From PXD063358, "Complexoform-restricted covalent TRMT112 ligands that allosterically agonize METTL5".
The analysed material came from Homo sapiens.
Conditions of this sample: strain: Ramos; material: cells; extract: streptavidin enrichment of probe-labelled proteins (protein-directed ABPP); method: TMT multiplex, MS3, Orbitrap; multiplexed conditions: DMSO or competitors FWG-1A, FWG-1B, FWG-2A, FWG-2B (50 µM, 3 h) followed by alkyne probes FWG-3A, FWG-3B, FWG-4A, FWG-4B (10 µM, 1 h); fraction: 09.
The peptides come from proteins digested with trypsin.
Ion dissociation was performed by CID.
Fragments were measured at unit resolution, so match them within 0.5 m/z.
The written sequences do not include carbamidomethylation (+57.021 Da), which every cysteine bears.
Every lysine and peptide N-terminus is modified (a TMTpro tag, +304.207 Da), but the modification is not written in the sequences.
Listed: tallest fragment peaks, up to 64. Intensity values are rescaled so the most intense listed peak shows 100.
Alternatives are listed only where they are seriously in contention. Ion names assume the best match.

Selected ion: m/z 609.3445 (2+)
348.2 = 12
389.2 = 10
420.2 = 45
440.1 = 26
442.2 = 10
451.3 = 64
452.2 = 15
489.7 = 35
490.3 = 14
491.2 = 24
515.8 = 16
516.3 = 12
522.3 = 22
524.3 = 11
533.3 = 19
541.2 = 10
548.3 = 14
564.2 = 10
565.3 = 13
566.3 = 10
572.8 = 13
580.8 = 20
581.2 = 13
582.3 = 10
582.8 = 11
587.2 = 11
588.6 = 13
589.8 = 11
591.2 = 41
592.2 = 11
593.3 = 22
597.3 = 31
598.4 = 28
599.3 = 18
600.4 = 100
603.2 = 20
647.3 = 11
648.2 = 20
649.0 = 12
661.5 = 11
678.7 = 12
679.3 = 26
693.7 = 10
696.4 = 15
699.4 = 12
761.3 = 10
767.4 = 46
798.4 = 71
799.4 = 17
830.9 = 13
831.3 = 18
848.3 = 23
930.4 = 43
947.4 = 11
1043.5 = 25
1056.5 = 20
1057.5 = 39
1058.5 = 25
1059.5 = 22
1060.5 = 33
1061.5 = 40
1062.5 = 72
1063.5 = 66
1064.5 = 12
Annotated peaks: 451.3 y3 +YLR | 522.3 y4 +A | 798.4 y6 +IY | 420.2 b1 +D | 533.3 b2 +I | 696.4 b3 +Y | 767.4 b4 +A | 930.4 b5 +Y | 1043.5 b6 +L | 600.4 parent-H2O(2+) | 452.2 y3 M+1 | 799.4 y6 M+1
Proposed sequence: DIYAYLR (very high)
Error: -2.6 ppm; Matched intensity: 32%; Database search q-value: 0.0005; Protein's organism: Homo sapiens; Observed mass: 1216.674 Da; Order taken from the database: none